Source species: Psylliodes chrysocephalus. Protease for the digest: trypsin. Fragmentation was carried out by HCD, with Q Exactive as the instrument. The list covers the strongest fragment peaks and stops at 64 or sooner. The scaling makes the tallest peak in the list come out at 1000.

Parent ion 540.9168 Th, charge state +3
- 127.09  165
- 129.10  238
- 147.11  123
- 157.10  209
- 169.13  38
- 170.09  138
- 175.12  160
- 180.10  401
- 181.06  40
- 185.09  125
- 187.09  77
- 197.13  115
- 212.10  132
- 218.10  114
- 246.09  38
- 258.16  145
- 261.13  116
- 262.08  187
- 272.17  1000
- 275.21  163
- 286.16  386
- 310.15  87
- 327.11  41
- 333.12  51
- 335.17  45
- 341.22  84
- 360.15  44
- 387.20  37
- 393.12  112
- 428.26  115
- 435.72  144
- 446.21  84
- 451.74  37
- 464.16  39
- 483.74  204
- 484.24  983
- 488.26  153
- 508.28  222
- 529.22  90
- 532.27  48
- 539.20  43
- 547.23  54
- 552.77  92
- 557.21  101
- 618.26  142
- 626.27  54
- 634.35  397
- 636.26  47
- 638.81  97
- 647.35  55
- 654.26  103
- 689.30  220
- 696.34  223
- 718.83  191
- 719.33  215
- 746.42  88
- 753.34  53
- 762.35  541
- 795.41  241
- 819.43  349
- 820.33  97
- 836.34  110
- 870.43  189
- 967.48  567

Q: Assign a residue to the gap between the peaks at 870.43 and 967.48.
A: The observed gap, 97.05, agrees with the residue mass of proline (P), 97.05.

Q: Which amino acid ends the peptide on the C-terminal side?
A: Residue: arginine (R).

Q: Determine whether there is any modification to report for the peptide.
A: Yes; carbamidomethylation on C3 and carbamidomethylation on C10.

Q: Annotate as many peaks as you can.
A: y1 at 175.12; y4 at 428.26; y8 at 870.43; y8²⁺ at 435.72; y9 at 967.48; y9²⁺ at 484.24; y10²⁺ at 552.77; y12²⁺ at 638.81; y13²⁺ at 718.83; y14²⁺ at 762.35; b2 at 185.09; b6 at 654.26; y14-H2O²⁺ at 753.34; b3-H2O at 327.11; b6-H2O at 636.26; a2 at 157.10; a6 at 626.27; internal ATH at 310.15; internal C[+57.0215]AT at 333.12; y13²⁺ 13C at 719.33

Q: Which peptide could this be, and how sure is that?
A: PSC[+57.0215]ATHPPNC[+57.0215]APGVR - very high

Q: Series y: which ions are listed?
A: y1, y4, y8, y9, y10, y12, y13 and y14.

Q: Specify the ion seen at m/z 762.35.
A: The peak at m/z 762.35 comes from y14²⁺, that is, the last 14 residues (SCATHPPNCAPGVR), charge 2+.